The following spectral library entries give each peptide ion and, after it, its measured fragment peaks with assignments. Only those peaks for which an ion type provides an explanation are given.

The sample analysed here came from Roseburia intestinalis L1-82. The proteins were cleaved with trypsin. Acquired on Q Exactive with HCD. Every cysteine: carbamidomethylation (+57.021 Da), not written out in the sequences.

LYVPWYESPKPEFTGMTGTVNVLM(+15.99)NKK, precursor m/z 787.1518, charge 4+
226.15/13 = internal PK
227.10/7 = internal PE
243.14/3 = internal NK
249.16/100 = a2
256.14/24 = internal PW-CO
275.21/4 = y2
277.15/93 = b2
284.14/38 = internal PW
293.11/2 = internal YE
313.19/6 = internal SPK
322.15/4 = internal WY-CO
350.15/2 = internal WY
374.17/3 = internal PEF
376.22/7 = b3
380.14/2 = internal YES
389.25/6 = y3
431.74/2 = y7(2+)
447.20/9 = internal PWY
472.29/3 = y4-CH4SO
536.29/6 = y4
560.31/2 = y10(2+)
576.25/9 = internal PWYE
585.37/5 = y5-CH4SO
599.32/2 = internal PKPEF
610.84/4 = y11(2+)
649.37/11 = y5
663.28/10 = internal PWYES
748.44/4 = y6
798.48/5 = y7-CH4SO
862.48/14 = y7
909.97/2 = y17-CH4SO(2+)
924.12/5 = y24(3+)
941.97/5 = y17(2+)
961.55/5 = y8
1054.55/4 = y19(2+)
1055.62/3 = y10-CH4SO
1062.60/3 = y9
1098.06/3 = y20(2+)
1119.62/8 = y10
1156.67/4 = y11-CH4SO
1212.12/3 = y22-CH4SO(2+)
1220.67/7 = y11
1235.61/2 = y22-NH3(2+)
1244.12/5 = y22(2+)
1408.73/3 = y13
How sure: 99%

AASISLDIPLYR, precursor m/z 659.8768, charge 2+
115.09/28 = a2
136.08/17 = immonium Y
143.08/42 = b2
158.09/4 = y1-NH3
159.08/8 = internal AS
173.13/69 = internal SI-CO
175.12/26 = y1
183.11/6 = internal SI-H2O
183.15/8 = internal IP-CO
201.12/34 = internal SI
211.14/11 = internal IP
212.10/49 = b3-H2O
229.12/5 = internal LD
230.11/52 = b3
270.14/9 = internal SIS-H2O
288.15/9 = internal SIS
315.20/10 = a4
316.15/13 = internal SLD
321.16/6 = y2-NH3
325.19/16 = b4-H2O
338.18/6 = y2
343.20/4 = b4
412.22/6 = b5-H2O
429.23/4 = internal ISLD
531.29/14 = y4-NH3
548.32/64 = y4
776.43/51 = y6
889.51/30 = y7
958.53/4 = y8-H2O
976.54/100 = y8
1089.63/9 = y9
1176.66/9 = y10
How sure: 99%

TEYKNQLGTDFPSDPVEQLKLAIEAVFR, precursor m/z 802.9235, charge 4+
229.12/11 = internal VE
231.10/67 = b2
242.15/7 = internal QL
243.11/11 = internal NQ
243.13/7 = internal IE
256.09/15 = internal GTD-H2O
274.10/9 = internal GTD
282.11/11 = internal PSD-H2O
292.16/11 = internal YK
300.12/38 = internal PSD
305.16/6 = y2-NH3
314.17/8 = internal AIE
322.19/9 = y2
326.17/15 = internal PVE
385.21/6 = internal AIEA
394.16/9 = b3
454.23/16 = internal PVEQ
492.29/22 = y4
496.24/12 = internal PSDPV
567.31/11 = internal PVEQL
575.77/14 = b10(2+)
621.33/20 = y5
625.28/9 = internal PSDPVE
636.30/8 = b5
638.02/17 = y17(3+)
708.92/6 = y12(2+)
709.42/7 = y12(2+) iso1
734.42/21 = y6
764.35/18 = b6
805.46/36 = y7
806.97/79 = y14(2+)
864.49/10 = y15(2+)
864.99/16 = y15(2+) iso1
877.44/11 = b7
908.00/21 = y16(2+)
918.54/55 = y8
948.02/7 = y17-NH3(2+)
956.53/100 = y17(2+)
1030.06/11 = y18(2+)
1046.64/35 = y9
1132.52/6 = b10-H2O
1133.53/7 = b10-H2O iso1
1150.54/18 = b10
1159.72/23 = y10
1287.78/14 = y11
1297.61/8 = b11
1416.82/14 = y12
1612.94/13 = y14
How sure: 99%

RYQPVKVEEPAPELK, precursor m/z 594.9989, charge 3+
129.10/100 = y1-H2O
130.09/32 = y1-NH3
136.08/10 = immonium Y
147.11/47 = y1
260.20/26 = y2
298.14/6 = internal EPA
340.19/5 = internal PEL
427.26/5 = b7-H2O(2+)
427.76/6 = b7-H2O(2+) iso1
436.26/28 = b7(2+)
448.23/47 = b3
486.29/28 = y4
565.31/6 = b9(2+)
616.36/24 = a5
644.35/42 = b5
649.35/13 = b11(2+)
654.38/37 = y6
765.41/11 = y7-H2O
772.45/16 = b6
783.42/10 = y7
912.47/14 = y8
1011.53/4 = y9
1129.60/5 = b9
1139.62/4 = y10
How sure: 99%